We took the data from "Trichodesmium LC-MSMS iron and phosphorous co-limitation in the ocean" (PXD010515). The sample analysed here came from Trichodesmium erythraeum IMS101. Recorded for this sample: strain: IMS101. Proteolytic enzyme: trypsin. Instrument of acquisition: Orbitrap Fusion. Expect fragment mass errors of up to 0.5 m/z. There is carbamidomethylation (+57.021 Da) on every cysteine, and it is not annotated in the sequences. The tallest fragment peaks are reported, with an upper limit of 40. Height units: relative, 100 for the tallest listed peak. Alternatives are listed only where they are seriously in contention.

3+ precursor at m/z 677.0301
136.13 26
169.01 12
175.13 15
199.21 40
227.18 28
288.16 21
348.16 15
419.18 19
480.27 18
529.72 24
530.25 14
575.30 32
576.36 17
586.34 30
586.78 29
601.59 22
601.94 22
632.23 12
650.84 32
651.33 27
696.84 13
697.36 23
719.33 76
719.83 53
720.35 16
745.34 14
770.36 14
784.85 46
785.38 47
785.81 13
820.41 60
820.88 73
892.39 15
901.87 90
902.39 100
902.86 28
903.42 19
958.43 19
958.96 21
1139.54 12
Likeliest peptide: ILYAMHELGLTPDRPFR
Match confidence: 50%
Other contenders: IIYAMHELGLTPDRPFR [50%]
The I/L forms fit the peaks equally well.
Precursor neutral mass: 2028.068 Da
Assignments (top candidate): y15 2+ at 902.39, y12 2+ at 719.33, y14 2+ at 820.88, y13 2+ at 785.38, a2 at 199.21, y4 at 575.30, y11 2+ at 650.84, y10 2+ at 586.34, b2 at 227.18, imm. Y at 136.13, y9 2+ at 529.72, y15 3+ at 601.94, y16 2+ at 958.96, y4 2+ at 288.16, y3 at 419.18, y12 3+ at 480.27, y1 at 175.13, y6-NH3 at 770.36